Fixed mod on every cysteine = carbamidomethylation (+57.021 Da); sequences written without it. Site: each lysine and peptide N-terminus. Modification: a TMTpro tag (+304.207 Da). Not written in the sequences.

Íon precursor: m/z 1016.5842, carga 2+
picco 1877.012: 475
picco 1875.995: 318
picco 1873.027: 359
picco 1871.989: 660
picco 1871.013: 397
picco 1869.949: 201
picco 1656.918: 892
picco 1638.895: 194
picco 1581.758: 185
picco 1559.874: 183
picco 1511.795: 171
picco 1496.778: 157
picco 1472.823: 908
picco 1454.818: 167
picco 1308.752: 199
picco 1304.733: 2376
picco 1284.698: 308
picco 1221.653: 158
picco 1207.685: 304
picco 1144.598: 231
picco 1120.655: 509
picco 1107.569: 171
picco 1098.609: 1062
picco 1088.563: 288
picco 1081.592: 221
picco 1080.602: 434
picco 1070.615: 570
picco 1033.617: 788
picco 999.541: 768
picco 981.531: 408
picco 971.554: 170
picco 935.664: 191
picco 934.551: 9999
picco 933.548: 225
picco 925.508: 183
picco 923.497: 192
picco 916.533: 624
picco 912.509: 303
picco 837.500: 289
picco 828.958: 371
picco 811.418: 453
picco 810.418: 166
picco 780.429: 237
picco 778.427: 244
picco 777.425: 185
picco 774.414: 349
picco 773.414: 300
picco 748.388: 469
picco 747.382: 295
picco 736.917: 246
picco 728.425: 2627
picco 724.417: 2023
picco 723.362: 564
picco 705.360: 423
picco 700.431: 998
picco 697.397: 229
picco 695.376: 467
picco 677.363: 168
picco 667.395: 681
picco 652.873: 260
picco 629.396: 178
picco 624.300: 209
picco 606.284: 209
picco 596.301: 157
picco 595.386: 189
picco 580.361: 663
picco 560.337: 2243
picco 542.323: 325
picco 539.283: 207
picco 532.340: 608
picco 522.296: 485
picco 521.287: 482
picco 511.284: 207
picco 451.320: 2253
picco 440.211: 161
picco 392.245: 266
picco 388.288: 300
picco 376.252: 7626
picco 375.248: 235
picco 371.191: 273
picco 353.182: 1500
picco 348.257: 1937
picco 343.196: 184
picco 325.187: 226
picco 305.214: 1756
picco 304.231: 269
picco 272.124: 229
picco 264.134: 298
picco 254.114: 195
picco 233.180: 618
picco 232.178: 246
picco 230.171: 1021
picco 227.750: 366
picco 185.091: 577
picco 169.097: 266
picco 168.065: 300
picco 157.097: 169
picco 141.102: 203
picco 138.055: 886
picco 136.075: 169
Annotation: y1 +K = 451.320; y2 +E = 580.361; y3 +S = 667.395; y4 +G = 724.417; y5 +L = 837.500; y6 +P = 934.551; y7 +V = 1033.617; y8 +S = 1120.655; y9 +S = 1207.685; y10 +P = 1304.733; y10 2+ = 652.873; y12 +PA = 1472.823; y12 2+ = 736.917; y13 +S = 1559.874; y13 2+ = 780.429; y14 +P = 1656.918; y14 2+ = 828.958; b1 +A = 376.252; b3 +PS = 560.337; b5 +PA = 728.425; b7 +PS = 912.509; b8 +S = 999.541; b9 +V = 1098.609; b11 +PL = 1308.752; y6-H2O = 916.533; y12-H2O = 1454.818; y14-H2O = 1638.895; b3-H2O = 542.323; b8-H2O = 981.531; b9-H2O = 1080.602; a1 = 348.257; a3 = 532.340; a5 = 700.431; a8 = 971.554; a9 = 1070.615; PA-CO internal = 141.102; PS-CO internal = 157.097; PA internal = 169.097; PS internal = 185.091; PSS-H2O internal = 254.114; PSS internal = 272.124; PSPA internal = 353.182; PSSV internal = 371.191; PAPSS internal = 440.211; PAPSSV internal = 539.283; tag ion = 305.214
Leading candidate: APSPAPSSVPLGSEK, probability 0.99
PTMs: only the fixed ones
Precursor error: +2.0 ppm
Cleavages seen: 13 of 14
Precursor neutral mass: 2031.154 Da
Order not fixed by the main ion series: P4-A5

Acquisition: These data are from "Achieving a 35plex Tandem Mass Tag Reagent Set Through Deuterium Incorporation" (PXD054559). Species sampled: Homo sapiens. Sample conditions: material: cells. Digestion of the proteins employed trypsin. MS2 fragmentation method: HCD.